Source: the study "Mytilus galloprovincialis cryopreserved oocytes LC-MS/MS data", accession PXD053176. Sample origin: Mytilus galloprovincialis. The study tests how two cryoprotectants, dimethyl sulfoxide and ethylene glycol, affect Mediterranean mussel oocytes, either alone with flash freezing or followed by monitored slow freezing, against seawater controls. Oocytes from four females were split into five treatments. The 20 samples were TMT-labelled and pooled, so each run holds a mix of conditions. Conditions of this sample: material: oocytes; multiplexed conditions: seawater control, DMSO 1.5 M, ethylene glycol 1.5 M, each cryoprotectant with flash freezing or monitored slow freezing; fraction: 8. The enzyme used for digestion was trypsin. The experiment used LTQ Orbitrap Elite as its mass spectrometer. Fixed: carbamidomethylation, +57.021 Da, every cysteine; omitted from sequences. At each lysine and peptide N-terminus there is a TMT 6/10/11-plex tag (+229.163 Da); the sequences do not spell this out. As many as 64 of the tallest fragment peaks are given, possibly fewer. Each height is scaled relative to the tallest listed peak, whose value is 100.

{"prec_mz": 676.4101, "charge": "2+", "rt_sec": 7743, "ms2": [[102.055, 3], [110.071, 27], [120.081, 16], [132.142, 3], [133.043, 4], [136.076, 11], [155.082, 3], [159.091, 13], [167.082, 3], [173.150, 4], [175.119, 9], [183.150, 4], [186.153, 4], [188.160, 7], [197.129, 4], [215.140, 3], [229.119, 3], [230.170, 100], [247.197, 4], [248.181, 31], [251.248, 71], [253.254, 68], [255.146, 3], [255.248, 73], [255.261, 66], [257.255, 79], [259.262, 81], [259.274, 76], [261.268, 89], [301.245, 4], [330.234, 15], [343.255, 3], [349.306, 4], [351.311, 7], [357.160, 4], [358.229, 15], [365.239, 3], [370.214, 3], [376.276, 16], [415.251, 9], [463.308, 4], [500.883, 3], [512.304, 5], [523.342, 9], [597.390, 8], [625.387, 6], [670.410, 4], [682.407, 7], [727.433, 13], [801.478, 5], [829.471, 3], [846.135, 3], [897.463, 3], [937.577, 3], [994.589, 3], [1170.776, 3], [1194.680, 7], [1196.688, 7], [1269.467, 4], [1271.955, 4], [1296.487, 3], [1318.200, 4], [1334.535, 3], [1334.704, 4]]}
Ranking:
* QGPIGFFK | 90%
PTMs: only the fixed ones
Calculated mass: 1350.8066 Da
Precursor error: -0.7 ppm
Explained intensity: 22%
Bond coverage: 7 of 7
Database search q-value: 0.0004
Source protein: Solute carrier family 25 (Mitochondrial dicarboxylate transporter), member 10 (MGAL_10B061948, A0A8B6BRX3)
Taxon: Mytilus galloprovincialis
Precursor neutral mass: 1350.806 Da
Residues the ladder does not order: none
Ion assignments: 120.081 imm F, 230.170 intact tag, 330.234 a1, 358.229 b1, 376.276 y1, 415.251 b2, 512.304 b3, 523.342 y2, 597.390 a4, 625.387 b4, 670.410 y3, 682.407 b5, 727.433 y4, 801.478 a6, 829.471 b6, 937.577 y6, 994.589 y7